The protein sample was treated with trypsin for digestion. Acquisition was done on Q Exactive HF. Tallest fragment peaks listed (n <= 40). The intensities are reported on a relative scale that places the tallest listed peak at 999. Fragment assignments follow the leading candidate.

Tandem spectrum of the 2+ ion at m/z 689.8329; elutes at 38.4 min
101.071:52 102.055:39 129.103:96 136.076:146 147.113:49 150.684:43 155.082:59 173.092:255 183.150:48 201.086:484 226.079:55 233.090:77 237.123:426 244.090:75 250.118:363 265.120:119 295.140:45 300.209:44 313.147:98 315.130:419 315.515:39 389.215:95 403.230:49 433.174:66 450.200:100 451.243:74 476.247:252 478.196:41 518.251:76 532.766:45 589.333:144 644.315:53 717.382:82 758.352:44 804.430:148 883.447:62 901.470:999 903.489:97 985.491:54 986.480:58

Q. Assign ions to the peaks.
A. 101.07: Imm-Q | 102.06: Imm-E | 129.10: y1-H2O | 136.08: Imm-Y | 147.11: y1 | 173.09: a2 | 201.09: b2 | 315.13: b3 | 389.22: y4 | 450.20: a4 | 451.24: y9(2+) | 476.25: y5 | 478.20: b4 | 532.77: y10(2+) | 589.33: y6 | 717.38: y7 | 804.43: y8 | 883.45: y9-H2O | 901.47: y9

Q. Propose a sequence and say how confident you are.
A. AENYPSQLSGGQK (near certain)